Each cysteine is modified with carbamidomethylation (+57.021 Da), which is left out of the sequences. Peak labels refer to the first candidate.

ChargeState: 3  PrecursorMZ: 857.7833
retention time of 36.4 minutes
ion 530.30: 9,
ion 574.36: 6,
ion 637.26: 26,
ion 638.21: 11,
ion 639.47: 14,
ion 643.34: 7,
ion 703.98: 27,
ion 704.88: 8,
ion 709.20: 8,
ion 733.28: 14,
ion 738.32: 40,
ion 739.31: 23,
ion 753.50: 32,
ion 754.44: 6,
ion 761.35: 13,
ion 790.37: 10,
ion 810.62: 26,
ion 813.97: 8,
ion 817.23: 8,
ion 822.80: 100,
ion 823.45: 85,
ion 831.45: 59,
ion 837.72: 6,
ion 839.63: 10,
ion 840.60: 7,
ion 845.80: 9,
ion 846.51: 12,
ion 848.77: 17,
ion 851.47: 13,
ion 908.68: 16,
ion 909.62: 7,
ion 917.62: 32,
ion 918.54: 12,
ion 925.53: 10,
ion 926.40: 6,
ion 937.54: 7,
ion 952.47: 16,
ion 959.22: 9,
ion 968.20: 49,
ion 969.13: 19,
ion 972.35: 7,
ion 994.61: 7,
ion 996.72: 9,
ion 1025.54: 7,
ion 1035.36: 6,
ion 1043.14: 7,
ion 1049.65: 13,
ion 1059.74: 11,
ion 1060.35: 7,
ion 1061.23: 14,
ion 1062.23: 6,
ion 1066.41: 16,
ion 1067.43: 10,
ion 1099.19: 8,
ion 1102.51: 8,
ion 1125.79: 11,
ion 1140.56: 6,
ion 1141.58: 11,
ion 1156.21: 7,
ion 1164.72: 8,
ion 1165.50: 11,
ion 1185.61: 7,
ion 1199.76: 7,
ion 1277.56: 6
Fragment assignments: 637.26 [y5]; 638.21 [y5+i]; 639.47 [b11^2]; 703.98 [b12^2]; 738.32 [y6]; 739.31 [y6+i]; 753.50 [b13^2]; 761.35 [y13^2]; 810.62 [b14^2]; 851.47 [y7]; 908.68 [b16-H2O^2]; 917.62 [b16^2]; 937.54 [y16^2]; 952.47 [y8]; 959.22 [b17-H2O^2]; 968.20 [b17^2]; 996.72 [b18^2]; 1061.23 [b19^2]; 1066.41 [y9]; 1067.43 [y9+i]; 1099.19 [y19-H2O^2]; 1125.79 [b20^2]; 1165.50 [y10]
Interpretation: DKLVEISEHLLEVNTITGEEFR [very strong, 99%]
Molecular formula: C113H183N29O39
Cleavages seen: 12 of 21
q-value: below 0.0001
Observed mass: 2570.328 Da
Residues the ladder does not order: D1-I6, S7-H9, F21-R22

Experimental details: The sample was taken from Eubacterium limosum. Experimental condition: strain: ATCC 8486; genome: CP019962.1; material: cells; treatment: gamma-butyrobetaine as growth substrate; dose: 50 mM; medium: defined anaerobic low salt medium. The enzyme used for digestion was trypsin. The mass spectrometer was Orbitrap Fusion. MS2 resolution: low (0.5 m/z tolerance).